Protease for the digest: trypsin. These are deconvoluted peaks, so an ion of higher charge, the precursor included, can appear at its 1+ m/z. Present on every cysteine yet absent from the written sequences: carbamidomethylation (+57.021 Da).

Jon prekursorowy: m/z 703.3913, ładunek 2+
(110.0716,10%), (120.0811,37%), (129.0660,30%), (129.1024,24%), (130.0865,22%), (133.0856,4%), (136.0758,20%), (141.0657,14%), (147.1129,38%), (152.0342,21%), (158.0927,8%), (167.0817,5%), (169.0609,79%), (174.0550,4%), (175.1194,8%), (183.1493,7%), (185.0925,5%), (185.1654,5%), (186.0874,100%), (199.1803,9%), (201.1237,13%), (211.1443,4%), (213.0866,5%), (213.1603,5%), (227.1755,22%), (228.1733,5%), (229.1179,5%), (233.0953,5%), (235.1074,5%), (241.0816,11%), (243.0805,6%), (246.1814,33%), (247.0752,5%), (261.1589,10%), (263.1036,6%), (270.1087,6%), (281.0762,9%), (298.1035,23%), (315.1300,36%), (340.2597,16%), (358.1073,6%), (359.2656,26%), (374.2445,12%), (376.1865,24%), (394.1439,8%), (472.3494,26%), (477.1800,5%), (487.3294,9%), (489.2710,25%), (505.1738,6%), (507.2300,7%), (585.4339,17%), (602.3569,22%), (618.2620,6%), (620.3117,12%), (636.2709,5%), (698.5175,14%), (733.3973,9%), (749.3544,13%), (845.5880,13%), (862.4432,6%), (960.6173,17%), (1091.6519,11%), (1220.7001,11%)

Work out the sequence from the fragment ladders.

The 2+ precursor ion, m/z 703.3913, has neutral mass 1404.768 Da.

y series, read from the C-terminus, starting from water plus a proton (19.018):
y1 147.1129: +128.0951 = K
y2 246.1814: +99.0685 = V
y3 359.2656: +113.0842 = L/I
y4 472.3494: +113.0838 = L/I
y5 585.4339: +113.0845 = L/I
y6 698.5175: +113.0836 = L/I
y7 845.5880: +147.0705 = F
y8 960.6173: +115.0293 = D
y9 1091.6519: +131.0346 = M
y10 1220.7001: +129.0482 = E
Last y -> MH+ (whole peptide): 185.08 = a mass that would fit A + N, or G + Q

b series, N-terminal residue first, counted from a proton (1.007):
b2 186.0874: +185.0801 = a mass that would fit A + N, or G + Q
b3 315.1300: +129.0426 = E

Sequence with mass gaps: <gap 185.0801>EMDFLLLLVK. L is written for L/I.

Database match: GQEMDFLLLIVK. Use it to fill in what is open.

185.0801 = GQ (calculated 185.080)
Calculated mass 1404.769 Da; observed 1404.768 Da.

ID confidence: firm, 99%
Assigned peaks: immonium F (120.0811); y1-H2O (129.1024); y1-NH3 (130.0865); y1 (147.1129); a2 (158.0927); b2-NH3 (169.0609); int IV-CO (185.1654); b2 (186.0874); int LL-CO (199.1803); int IV (213.1603); int LL (227.1755); int DF-CO (235.1074); y2 (246.1814); int MD (247.0752); int FL (261.1589); int DF (263.1036); b3-NH3 (298.1035); b3 (315.1300); int LLL (340.2597); y3 (359.2656); int FLL (374.2445); int DFL (376.1865); int MDF (394.1439); y4 (472.3494); int FLLL (487.3294); int DFLL (489.2710); int MDFL (507.2300); y5 (585.4339); y6 (698.5175); y7 (845.5880); y8 (960.6173); y9 (1091.6519); y10 (1220.7001)